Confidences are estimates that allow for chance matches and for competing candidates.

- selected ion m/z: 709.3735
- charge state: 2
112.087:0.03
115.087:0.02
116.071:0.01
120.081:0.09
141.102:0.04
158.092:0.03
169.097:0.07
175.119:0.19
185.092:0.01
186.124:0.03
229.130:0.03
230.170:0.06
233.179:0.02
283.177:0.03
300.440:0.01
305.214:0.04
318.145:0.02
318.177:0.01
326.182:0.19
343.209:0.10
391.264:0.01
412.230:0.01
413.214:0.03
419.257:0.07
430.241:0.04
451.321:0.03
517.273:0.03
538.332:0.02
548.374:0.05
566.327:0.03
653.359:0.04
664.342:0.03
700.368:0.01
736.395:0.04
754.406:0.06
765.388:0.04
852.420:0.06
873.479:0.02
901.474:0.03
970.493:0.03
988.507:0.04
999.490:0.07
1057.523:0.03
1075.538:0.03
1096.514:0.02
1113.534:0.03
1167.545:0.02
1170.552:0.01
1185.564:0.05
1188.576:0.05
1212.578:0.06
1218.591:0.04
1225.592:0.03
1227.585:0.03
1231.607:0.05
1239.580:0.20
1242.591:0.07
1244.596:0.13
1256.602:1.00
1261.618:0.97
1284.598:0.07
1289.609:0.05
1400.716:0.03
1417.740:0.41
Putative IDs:
* (tmtpro)-NFSTFSSPAR (prob. 0.99)
Formula: C57[13C]7H97N15[15N]2O19; Precursor mass error: +0.2 ppm; Explained intensity: 36%; Precursor neutral mass: 1416.732 Da
Annotated peaks: {"112.087": "imm. R-NH3", "120.081": "imm. F", "158.092": "y1-NH3", "175.119": "y1", "229.130": "y2-NH3", "305.214": "intact tag", "326.182": "y3-NH3", "343.209": "y3", "391.264": "a1", "412.230": "y4-H2O", "413.214": "y4-NH3", "419.257": "b1", "430.241": "y4", "517.273": "y5", "538.332": "a2", "566.327": "b2", "653.359": "b3", "664.342": "y6", "700.368": "parent-H2O++", "736.395": "b4-H2O", "754.406": "b4", "765.388": "y7", "852.420": "y8", "873.479": "a5", "901.474": "b5", "970.493": "b6-H2O", "988.507": "b6", "999.490": "y9", "1057.523": "b7-H2O", "1075.538": "b7", "1417.740": "parent"}

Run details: Sample species: Homo sapiens. Digest: trypsin. Instrument: Q Exactive HF-X. Fragment m/z values are singly charged equivalents where a charge could be assigned, and as recorded otherwise.